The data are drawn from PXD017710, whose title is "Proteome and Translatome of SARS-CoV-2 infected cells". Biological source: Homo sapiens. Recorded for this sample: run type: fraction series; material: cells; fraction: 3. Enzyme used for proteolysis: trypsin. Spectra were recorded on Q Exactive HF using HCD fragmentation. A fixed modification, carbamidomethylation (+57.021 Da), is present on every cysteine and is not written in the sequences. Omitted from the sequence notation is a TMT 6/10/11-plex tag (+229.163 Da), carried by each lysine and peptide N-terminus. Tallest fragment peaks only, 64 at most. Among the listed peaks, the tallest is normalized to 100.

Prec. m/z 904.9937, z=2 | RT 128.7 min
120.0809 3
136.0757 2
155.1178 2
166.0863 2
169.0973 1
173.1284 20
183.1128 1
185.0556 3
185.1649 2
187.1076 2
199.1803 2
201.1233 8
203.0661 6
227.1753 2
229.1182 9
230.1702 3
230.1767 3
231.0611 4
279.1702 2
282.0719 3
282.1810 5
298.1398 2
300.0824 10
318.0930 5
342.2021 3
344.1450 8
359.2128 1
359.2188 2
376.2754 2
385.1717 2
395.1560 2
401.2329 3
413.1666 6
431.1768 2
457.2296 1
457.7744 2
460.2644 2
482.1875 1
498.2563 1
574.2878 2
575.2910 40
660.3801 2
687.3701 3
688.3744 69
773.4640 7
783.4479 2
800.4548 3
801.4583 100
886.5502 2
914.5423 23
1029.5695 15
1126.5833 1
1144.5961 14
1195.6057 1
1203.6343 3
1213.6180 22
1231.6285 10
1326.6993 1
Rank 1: ETDLLLDDSLVSIF, confident
Precursor error: +3.9 ppm; Explained intensity: 90%; Protein match: Peroxiredoxin-5, mitochondrial (PRDX5, P30044); Residues: 160-173; Neutral mass: 1807.973 Da
Peak assignments: {"immonium F": 120.0809, "y1": 166.0863, "internal VS-H2O": 169.0973, "internal SL-CO": 173.1284, "internal SL-H2O": 183.1128, "internal DS-H2O": 185.0556, "internal VS": 187.1076, "internal LL-CO": 199.1803, "internal SL": 201.1233, "internal DS": 203.0661, "internal LL": 227.1753, "internal DL": 229.1182, "cleaved tag": 230.1702, "internal DD": 231.0611, "y2": 279.1702, "internal DDS-H2O": 300.0824, "internal DDS": 318.0930, "internal DLL": 342.2021, "internal LDD": 344.1450, "b1": 359.2128, "internal LDDS": 431.1768, "internal LLDD": 457.2296, "b2": 460.2644, "b3": 575.2910, "a4": 660.3801, "b4": 688.3744, "a5": 773.4640, "b5-H2O": 783.4479, "b5": 801.4583, "a6": 886.5502, "b6": 914.5423, "b7": 1029.5695, "b8-H2O": 1126.5833, "b8": 1144.5961, "a9": 1203.6343, "b9-H2O": 1213.6180, "b9": 1231.6285, "b10-H2O": 1326.6993}